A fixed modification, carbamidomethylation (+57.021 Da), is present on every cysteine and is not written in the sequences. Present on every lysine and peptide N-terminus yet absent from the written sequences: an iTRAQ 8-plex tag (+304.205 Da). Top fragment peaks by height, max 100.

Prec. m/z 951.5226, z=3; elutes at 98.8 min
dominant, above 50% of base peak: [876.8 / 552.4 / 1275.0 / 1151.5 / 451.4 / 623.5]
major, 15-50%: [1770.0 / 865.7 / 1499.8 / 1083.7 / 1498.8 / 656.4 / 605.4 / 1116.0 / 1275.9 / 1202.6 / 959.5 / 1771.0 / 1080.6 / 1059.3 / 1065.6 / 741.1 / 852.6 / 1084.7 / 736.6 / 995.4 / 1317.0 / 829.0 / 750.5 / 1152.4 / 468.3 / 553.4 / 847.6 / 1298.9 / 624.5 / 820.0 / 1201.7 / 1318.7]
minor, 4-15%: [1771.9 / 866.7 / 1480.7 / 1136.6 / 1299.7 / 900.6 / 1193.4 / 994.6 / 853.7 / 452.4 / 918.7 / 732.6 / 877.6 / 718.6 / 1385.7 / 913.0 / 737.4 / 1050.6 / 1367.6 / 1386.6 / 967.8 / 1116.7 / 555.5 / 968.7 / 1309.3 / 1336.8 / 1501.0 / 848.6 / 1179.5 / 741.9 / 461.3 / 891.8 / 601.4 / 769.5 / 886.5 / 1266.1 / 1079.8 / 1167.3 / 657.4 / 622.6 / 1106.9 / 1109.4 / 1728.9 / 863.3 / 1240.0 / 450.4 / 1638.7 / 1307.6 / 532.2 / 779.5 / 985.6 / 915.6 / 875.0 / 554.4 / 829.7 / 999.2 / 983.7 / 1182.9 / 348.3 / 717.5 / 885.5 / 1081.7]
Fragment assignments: 451.4 y_1 | 552.4 y_2 | 623.5 y_3 | 736.6 y_4 | 865.7 y_5 | 1083.7 y_7 | 1193.4 y_19++ | 468.3 b_1 | 555.5 b_2 | 656.4 b_3 | 852.6 b_5 | 1080.6 b_7 | 1385.7 b_9 | 1498.8 b_10 | 829.0 b_12++ | 1770.0 b_13 | 885.5 b_13++ | 959.5 b_14++ | 994.6 b_15++ | 1059.3 b_16++ | 1116.0 b_17++ | 1151.5 b_18++ | 1201.7 b_19++ | 718.6 y_4-H2O | 847.6 y_5-H2O | 1065.6 y_7-H2O | 1336.8 y_10-H2O | 1367.6 b_9-H2O | 741.1 b_10-H2O++ | 820.0 b_12-H2O++ | 876.8 b_13-H2O++ | 985.6 b_15-H2O++ | 452.4 y_1 isotope | 553.4 y_2 isotope | 624.5 y_3 isotope | 657.4 b_3 isotope | 853.7 b_5 isotope | 866.7 y_5 isotope | 1081.7 b_7 isotope | 1084.7 y_7 isotope | 1386.6 b_9 isotope | 1499.8 b_10 isotope | 1771.0 b_13 isotope
Suggested sequence: YSTPVDIW(diox)SIGTIFAELATK
ID confidence: 90%
Chemical formula: C118[13C]14H206N28[15N]2O39
Precursor error: -0.3 ppm
Share of listed intensity explained: 62%
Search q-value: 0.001
Protein match: Cyclin-dependent kinase 1 (Cdk1, P39951)
Location: 181-200

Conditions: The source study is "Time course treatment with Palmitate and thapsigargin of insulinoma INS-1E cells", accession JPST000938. The sample material stems from Rattus rattus. Proteolytic enzyme: trypsin. MS instrument: LTQ Orbitrap Velos | fragmentation: CID. Expect fragment mass errors of up to 0.5 m/z.